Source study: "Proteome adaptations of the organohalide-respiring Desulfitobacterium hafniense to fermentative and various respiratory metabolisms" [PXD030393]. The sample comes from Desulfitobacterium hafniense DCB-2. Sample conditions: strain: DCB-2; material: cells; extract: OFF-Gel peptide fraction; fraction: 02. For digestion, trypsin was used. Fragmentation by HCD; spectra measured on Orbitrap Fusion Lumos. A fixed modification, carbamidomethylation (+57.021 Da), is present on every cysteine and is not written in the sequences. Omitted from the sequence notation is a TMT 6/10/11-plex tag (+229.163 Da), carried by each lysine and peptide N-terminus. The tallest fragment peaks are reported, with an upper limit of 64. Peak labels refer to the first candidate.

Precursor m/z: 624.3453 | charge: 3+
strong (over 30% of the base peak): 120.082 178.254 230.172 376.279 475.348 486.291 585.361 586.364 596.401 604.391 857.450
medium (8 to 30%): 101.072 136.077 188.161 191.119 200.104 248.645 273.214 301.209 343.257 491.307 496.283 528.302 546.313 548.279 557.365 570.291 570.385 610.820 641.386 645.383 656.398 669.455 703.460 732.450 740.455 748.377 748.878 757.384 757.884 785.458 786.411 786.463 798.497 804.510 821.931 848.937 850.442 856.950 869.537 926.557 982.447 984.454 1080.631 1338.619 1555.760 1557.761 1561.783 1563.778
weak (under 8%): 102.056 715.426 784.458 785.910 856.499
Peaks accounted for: 101.072 -> Q immonium | 120.082 -> F immonium | 230.172 -> whole tag | 273.214 -> a(1) | 301.209 -> b(1) | 376.279 -> y(1) | 486.291 -> b(4) | 491.307 -> y(2) | 557.365 -> a(5) | 585.361 -> b(5) | 604.391 -> y(3) | 656.398 -> b(6) | 715.426 -> y(4)-NH3 | 732.450 -> y(4) | 784.458 -> b(7) | 785.910 -> y(13)++
Likeliest peptide: AGGAVAQAFDQIDK + a sodium ion in place of a proton (+21.982 Da) (site open) (90%)
Precursor neutral mass: 1870.014 Da